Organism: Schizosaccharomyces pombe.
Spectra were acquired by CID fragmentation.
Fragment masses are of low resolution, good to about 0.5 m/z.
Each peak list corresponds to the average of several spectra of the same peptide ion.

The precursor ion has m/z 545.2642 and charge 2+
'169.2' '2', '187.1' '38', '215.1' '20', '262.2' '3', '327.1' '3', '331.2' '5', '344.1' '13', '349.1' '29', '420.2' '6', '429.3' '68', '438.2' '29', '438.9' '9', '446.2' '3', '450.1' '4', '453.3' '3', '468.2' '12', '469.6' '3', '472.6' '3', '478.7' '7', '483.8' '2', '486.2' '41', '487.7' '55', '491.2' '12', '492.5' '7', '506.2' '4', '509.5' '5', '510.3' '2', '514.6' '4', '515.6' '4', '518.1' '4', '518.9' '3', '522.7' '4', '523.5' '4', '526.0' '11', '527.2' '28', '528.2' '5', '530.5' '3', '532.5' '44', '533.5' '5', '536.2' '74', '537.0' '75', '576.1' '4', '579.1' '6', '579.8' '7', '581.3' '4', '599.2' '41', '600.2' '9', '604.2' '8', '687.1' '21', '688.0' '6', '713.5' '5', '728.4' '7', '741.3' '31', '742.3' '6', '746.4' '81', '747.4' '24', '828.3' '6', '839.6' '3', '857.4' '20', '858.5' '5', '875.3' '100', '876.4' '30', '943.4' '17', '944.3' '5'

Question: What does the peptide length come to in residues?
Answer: 9 residues in total.

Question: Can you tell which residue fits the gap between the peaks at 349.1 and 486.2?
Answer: The gap comes to 137.1. The residue that fits is histidine (H), residue mass 137.1.

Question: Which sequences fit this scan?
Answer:
- DVEFLHSDK (confident, 99%)

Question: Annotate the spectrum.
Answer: 187.1 = a2, 215.1 = b2, 262.2 = y2, 331.2 = y3-H2O, 344.1 = b3, 349.1 = y3, 438.2 = y7 2+, 468.2 = y4-H2O, 486.2 = y4, 487.7 = y8 2+, 491.2 = b4, 536.2 = p-H2O 2+, 581.3 = y5-H2O, 599.2 = y5, 600.2 = y5 isotope, 604.2 = b5, 728.4 = y6-H2O, 741.3 = b6, 742.3 = b6 isotope, 746.4 = y6, 747.4 = y6 isotope, 828.3 = b7, 857.4 = y7-H2O, 858.5 = y7-H2O isotope, 875.3 = y7, 876.4 = y7 isotope, 943.4 = b8, 944.3 = b8 isotope

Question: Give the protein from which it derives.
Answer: Probable proteasome subunit alpha type-4 (pre6, Q10329), residues 216 to 224.

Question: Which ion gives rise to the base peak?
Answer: It is y7 at m/z 875.3: the last 7 residues (EFLHSDK), charge 1+.